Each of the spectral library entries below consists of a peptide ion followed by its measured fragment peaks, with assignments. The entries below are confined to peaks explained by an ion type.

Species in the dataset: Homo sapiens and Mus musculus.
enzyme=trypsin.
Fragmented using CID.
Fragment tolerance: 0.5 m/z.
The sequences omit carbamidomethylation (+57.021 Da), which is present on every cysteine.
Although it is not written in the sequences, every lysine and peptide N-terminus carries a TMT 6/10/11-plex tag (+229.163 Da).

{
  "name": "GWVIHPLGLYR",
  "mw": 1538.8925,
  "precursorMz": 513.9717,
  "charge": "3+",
  "mzs": [359.76,411.87,428.18,473.19,508.32,572.27,601.96,621.40,685.40,686.46,718.34,719.37,822.45,823.45,855.37],
  "intensities": [37,56,11,3,20,15,3,9,70,12,100,17,21,3,5],
  "label": ["y6²⁺","b5²⁺","y7²⁺","b2","y4","b3","b9²⁺","y5","b4","b4+i","y6","y6+i","b5","b5+i","y7"]
}
Reliability: 0.99

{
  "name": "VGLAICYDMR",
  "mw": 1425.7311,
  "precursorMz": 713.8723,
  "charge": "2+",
  "mzs": [301.27,306.23,499.44,666.45,683.56,857.41,928.27,1098.36,1121.51],
  "intensities": [7,57,7,7,13,7,12,16,100],
  "label": ["a1","y2","b3","b5-NH3","b5","y6","y7","y9","b8"]
}
Reliability: 0.98

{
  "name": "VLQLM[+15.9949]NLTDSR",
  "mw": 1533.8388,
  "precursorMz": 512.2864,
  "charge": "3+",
  "mzs": [377.31,415.77,472.76,478.34,506.69,529.63,570.52,579.88,705.50,830.66],
  "intensities": [20,36,36,64,15,100,18,21,14,7],
  "label": ["y3","b5²⁺","b6²⁺","y4","prec-H2O³⁺","b7²⁺","b3","b8²⁺","y6","b5"]
}
Reliability: 0.99